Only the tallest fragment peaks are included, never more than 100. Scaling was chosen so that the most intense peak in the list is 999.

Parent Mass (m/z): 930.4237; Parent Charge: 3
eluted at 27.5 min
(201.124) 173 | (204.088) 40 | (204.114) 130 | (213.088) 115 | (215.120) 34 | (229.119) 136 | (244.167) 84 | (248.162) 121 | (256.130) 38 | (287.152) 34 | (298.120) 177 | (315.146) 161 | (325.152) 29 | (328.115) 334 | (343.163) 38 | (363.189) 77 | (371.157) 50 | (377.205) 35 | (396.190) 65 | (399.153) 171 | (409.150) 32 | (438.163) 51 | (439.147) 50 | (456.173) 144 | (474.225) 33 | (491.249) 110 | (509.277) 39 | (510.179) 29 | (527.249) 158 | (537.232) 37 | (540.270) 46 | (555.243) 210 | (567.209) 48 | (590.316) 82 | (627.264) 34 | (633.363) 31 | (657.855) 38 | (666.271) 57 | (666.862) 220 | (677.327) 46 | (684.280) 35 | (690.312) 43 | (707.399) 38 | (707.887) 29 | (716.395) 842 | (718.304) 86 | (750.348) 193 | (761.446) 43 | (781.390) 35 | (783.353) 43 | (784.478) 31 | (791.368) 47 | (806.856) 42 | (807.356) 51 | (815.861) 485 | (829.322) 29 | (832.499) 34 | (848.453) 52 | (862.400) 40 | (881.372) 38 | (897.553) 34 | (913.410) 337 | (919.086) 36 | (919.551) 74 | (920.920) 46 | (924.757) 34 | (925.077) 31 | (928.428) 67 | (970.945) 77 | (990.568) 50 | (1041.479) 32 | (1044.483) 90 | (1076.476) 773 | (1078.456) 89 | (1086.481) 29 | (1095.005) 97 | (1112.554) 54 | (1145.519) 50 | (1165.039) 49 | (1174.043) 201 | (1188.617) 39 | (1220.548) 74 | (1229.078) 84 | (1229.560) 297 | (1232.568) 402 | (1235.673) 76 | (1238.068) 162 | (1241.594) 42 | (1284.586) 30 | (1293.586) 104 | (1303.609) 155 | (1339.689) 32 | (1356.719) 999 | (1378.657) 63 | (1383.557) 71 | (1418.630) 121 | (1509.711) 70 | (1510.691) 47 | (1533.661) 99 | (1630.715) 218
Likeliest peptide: WQQGTTFTC(cam)AVMHEALHNHYTEK
Chance of being right: 0.90
Formula: C122H177N35O37S2
Mass error: +0.2 ppm
Matched intensity: 19%
Neutral mass: 2788.249 Da
Residues whose order the peaks leave open: W1-Q2, T8-V11, A15-L16, T21-K23
Fragment assignments: a2+ (287.152) | b2-NH3+ (298.120) | b2+ (315.146) | y3+ (377.205) | y6++ (396.190) | y4+ (540.270) | y5+ (677.327) | y6+ (791.368) | precursor-NH3+++ (924.757) | y7+ (928.428) | y16++ (970.945) | y17++ (1044.483) | y18-NH3++ (1086.481) | y18++ (1095.005) | y9+ (1112.554) | y19++ (1145.519) | y20-H2O++ (1165.039) | y20++ (1174.043) | y21-H2O++ (1229.078) | y21-NH3++ (1229.560) | y21++ (1238.068) | y10+ (1241.594) | y22-NH3++ (1293.586) | y11+ (1378.657) | y12+ (1509.711)

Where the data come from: This one is from Equus caballus. Sample details: material: airway mucus from bronchoalveolar lavage fluid; extract: Alcian Blue precipitated mucus pellet, FASP tryptic digest. The proteins had been digested by trypsin. Mass spectrometer Q Exactive HF, fragmentation HCD.